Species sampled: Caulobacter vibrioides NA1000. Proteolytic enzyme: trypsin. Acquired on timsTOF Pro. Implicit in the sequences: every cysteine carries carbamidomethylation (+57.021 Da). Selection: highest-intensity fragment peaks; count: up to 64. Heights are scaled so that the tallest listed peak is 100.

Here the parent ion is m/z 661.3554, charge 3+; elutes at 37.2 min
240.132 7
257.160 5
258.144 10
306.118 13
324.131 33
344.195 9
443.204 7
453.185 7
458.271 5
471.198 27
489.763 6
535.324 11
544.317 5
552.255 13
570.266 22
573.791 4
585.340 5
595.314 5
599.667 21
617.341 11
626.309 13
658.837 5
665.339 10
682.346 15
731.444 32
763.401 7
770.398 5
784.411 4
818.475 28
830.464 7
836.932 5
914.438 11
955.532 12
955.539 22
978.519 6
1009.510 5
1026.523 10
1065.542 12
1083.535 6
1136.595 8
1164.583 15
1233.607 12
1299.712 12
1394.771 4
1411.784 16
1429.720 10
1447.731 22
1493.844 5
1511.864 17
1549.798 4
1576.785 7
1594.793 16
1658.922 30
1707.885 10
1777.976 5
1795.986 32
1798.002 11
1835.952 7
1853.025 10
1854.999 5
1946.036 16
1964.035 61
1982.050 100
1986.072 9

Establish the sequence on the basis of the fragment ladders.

Neutral precursor mass: 1981.044 Da, from m/z 661.3554 at charge 3+.

The y ions, taken from the C-terminus, build up from water plus a proton (19.018):
y(n) 535.324: +516.306 = a stretch of undetermined residues
y(n) 731.444: +196.120 = possibly P + V (order not shown)
y(n) 818.475: +87.031 = S
y(n) 955.539: +137.064 = H
y(n) 1299.712: +344.173 = a stretch of undetermined residues
y(n) 1511.864: +212.152 = possibly L/I + V (order not shown)
y(n) 1658.922: +147.058 = F
y(n) 1795.986: +137.064 = H
y(n) 1853.025: +57.039 = G
Between the last y ion and the whole peptide (MH+): 129.03 = E

From a start of one proton (1.007), the b ions read from the N-terminal end:
b(n) 324.131: +323.124 = possibly H + W (order not shown)
b(n) 471.198: +147.067 = F
b(n) 570.266: +99.068 = V
b(n) 914.438: +344.172 = a stretch of undetermined residues
b(n) 1164.583: +250.145 = possibly H + L/I (order not shown)
b(n) 1447.731: +283.148 = possibly P + W (order not shown)
b(n) 1594.793: +147.062 = F
b(n) 1707.885: +113.092 = L/I
b(n) 1835.952: +128.067 = Q
From the last b ion to the whole peptide (MH+ - H2O): 128.09 = K

Joining the ladders at b 570.266 and y 1299.712: 113.08 = L/I
Joining the ladders at b 914.438 and y 1299.712: 231.09 = a stretch of undetermined residues
Joining the ladders at b 914.438 and y 955.539: 113.08 = L/I

From these steps alone: EGHFVL<gap 231.09>LHS<gap 196.120>FLQK. Mass does not tell L from I, so L stands for either.

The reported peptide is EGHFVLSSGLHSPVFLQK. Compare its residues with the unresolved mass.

SSG accounts for the 231.09 gap (calc. 231.086).
PV accounts for the 196.120 gap (calc. 196.121).
Total: 1981.042 Da calculated, 1981.044 Da from the precursor.

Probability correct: 99%
Peaks accounted for:
* 535.324 = y4
* 731.444 = y6
* 818.475 = y7
* 955.539 = y8
* 1299.712 = y12
* 1511.864 = y14
* 1658.922 = y15
* 1795.986 = y16
* 1853.025 = y17
* 324.131 = b3
* 471.198 = b4
* 570.266 = b5
* 914.438 = b9
* 1164.583 = b11
* 626.309 = b12²⁺
* 1447.731 = b14
* 1594.793 = b15
* 1707.885 = b16
* 1835.952 = b17
* 257.160 = y2-H2O
* 258.144 = y2-NH3
* 1394.771 = y13-H2O
* 1493.844 = y14-H2O
* 1777.976 = y16-H2O
* 306.118 = b3-H2O
* 453.185 = b4-H2O
* 552.255 = b5-H2O
* 665.339 = b6-H2O
* 1009.510 = b10-H2O
* 573.791 = b11-H2O²⁺
* 1233.607 = b12-H2O
* 1429.720 = b14-H2O
* 1576.785 = b15-H2O
* 443.204 = a4
* 1982.050 = parent
* 344.195 = internal PVF
* 585.340 = internal PVFLQ